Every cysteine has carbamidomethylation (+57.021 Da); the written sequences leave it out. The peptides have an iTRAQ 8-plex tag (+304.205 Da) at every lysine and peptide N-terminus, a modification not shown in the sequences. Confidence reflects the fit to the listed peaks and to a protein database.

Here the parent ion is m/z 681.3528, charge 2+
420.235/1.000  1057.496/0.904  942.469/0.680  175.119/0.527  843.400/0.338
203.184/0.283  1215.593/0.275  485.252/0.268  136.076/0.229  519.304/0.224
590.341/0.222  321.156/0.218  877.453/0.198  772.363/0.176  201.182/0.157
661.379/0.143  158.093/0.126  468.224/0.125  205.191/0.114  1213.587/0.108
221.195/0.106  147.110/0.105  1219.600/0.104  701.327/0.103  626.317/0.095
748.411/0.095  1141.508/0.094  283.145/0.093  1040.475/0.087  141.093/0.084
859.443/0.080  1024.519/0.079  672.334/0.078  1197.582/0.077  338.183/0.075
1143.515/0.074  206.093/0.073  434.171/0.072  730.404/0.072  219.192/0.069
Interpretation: DVAASEFYR, probability 99%
Modified residues: only the fixed ones; Precursor mass error: -1.4 ppm; Matched intensity: 62%; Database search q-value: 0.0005; Peptide ends: one end was not made by the enzyme; Order not fixed by the main ion series: none
Fragment matches:
420.235/1.000(b1)  1057.496/0.904(?)  942.469/0.680(y8)  175.119/0.527(y1)  843.400/0.338(y7)
203.184/0.283(?)  1215.593/0.275(?)  485.252/0.268(y3)  136.076/0.229(immonium Y)  519.304/0.224(b2)
590.341/0.222(b3)  321.156/0.218(y2-17)  877.453/0.198(b6)  772.363/0.176(y6)  201.182/0.157(?)
661.379/0.143(b4)  158.093/0.126(y1-17)  468.224/0.125(y3-17)  205.191/0.114(?)  1213.587/0.108(?)
221.195/0.106(?)  147.110/0.105(?)  1219.600/0.104(?)  701.327/0.103(y5)  626.317/0.095(?)
748.411/0.095(b5)  1141.508/0.094(?)  283.145/0.093(?)  1040.475/0.087(?)  141.093/0.084(?)
859.443/0.080(b6-18)  1024.519/0.079(b7)  672.334/0.078(?)  1197.582/0.077(?)  338.183/0.075(y2)
1143.515/0.074(?)  206.093/0.073(?)  434.171/0.072(?)  730.404/0.072(b5-18)  219.192/0.069(?)

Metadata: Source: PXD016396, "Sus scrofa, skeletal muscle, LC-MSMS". Species of origin: Sus scrofa domesticus. Muscle lysed in SDS/urea buffer with PMSF, reduced with TCEP, alkylated with iodoacetamide, trypsin digested, iTRAQ 8-plex labelled, pooled and fractionated; nano-LC-MS/MS on an Orbitrap instrument. Experimental condition: run type: fraction series; strain: Duroc x Landrace x Large White crossbred; material: longissimus dorsi skeletal muscle; multiplexed diets: control (1.31% lysine), lysine deficiency (0.83% lysine), lysine rescue, pooled reference; fraction: 10. Digestion protease: trypsin. Acquisition details: instrument Orbitrap Fusion, fragmentation HCD.